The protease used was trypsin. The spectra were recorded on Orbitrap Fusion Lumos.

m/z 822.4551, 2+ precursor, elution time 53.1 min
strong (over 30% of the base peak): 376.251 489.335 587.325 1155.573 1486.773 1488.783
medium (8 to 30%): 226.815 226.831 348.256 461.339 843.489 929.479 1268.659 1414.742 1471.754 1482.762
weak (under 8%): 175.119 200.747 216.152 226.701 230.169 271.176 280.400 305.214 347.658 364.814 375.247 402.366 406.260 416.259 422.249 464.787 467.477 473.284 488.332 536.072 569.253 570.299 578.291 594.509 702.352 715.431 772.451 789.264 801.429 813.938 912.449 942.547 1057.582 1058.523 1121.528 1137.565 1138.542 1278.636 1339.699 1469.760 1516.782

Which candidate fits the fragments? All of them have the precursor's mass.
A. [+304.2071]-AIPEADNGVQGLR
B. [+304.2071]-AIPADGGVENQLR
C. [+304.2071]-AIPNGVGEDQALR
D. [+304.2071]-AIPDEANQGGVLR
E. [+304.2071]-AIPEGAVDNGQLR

Candidate E. Counting the matched b and y ions gives 10 for A, 9 for B, 7 for C, 7 for D and 16 for E.

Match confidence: 99%
Fragment matches: 175.119: y1, 271.176: y2-NH3, 305.214: tag ion, 348.256: a1, 376.251: b1, 416.259: y3, 461.339: a2, 473.284: y4, 489.335: b2, 569.253: internal-PEGAVD, 570.299: y5-NH3, 578.291: y11 2+, 587.325: y5, 702.352: y6, 715.431: b4, 772.451: b5, 813.938: precursor-NH3 2+, 843.489: b6, 912.449: y9-NH3, 929.479: y9, 1057.582: b8, 1058.523: y10, 1137.565: y11-H2O, 1138.542: y11-NH3, 1155.573: y11, 1268.659: y12